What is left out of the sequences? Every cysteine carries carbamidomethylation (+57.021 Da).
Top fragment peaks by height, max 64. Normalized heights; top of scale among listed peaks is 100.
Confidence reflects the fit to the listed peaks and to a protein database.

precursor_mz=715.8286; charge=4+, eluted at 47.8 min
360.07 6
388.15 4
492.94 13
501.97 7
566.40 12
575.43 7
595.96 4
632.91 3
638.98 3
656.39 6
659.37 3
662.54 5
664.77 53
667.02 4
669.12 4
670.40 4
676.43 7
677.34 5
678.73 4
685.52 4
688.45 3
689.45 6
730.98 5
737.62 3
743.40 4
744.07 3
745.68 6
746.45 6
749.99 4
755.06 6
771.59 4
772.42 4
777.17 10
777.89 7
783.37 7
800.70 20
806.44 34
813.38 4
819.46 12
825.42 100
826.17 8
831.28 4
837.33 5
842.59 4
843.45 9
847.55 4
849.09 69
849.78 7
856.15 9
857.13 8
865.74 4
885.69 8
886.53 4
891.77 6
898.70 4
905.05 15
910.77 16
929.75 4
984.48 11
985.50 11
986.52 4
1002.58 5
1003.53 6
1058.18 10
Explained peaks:
772.42,y(7)
984.48,y(9) +PD
492.94,y(9)++
566.40,y(10)++ +F
1058.18,y(19)++
777.17,y(21)+++ +TI
806.44,y(22)+++ +S
825.42,y(23)+++ +G
849.09,y(24)+++ +A
910.77,y(26)+++ +GQ
388.15,b(4)
746.45,b(8)
905.05,y(16)-H2O++ or y(26)-NH3+++
Suggested sequence: MGQAGSTISNSHAQPFDFPDDS[Dehydrated]QNAKK (prob. 20%); MGQAGSTISNS[Dehydrated]HAQPFDFPDDSQNAKK (prob. 15%); MGQAGSTISNSHAQPFD[Dehydrated]FPDDSQNAKK (prob. 15%); MGQAGSTISNSHAQPFDFPDD[Dehydrated]SQNAKK (prob. 15%)
Same sequence; the site is what is uncertain.

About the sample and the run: Species in the dataset: Mus musculus and Rattus norvegicus. Multi-epitope affinity purifications with many antibodies against synaptic proteins, using solubilized mouse brain membranes, were analysed by label-free MS to map trans-synaptic protein networks; IgG and target-knockout APs serve as negative controls. Knockdown of the tetraspanin T178B in cultured neurons tested its role in the Neurexin-T178-PTPR core module. The sample: material: brain membrane fraction; treatment: affinity purification with anti-TAFA1; method: Orbitrap Elite, CID top10. The proteins were cleaved with trypsin. Fragmentation | CID. Low-resolution MS/MS; allow 0.5 m/z on fragment masses.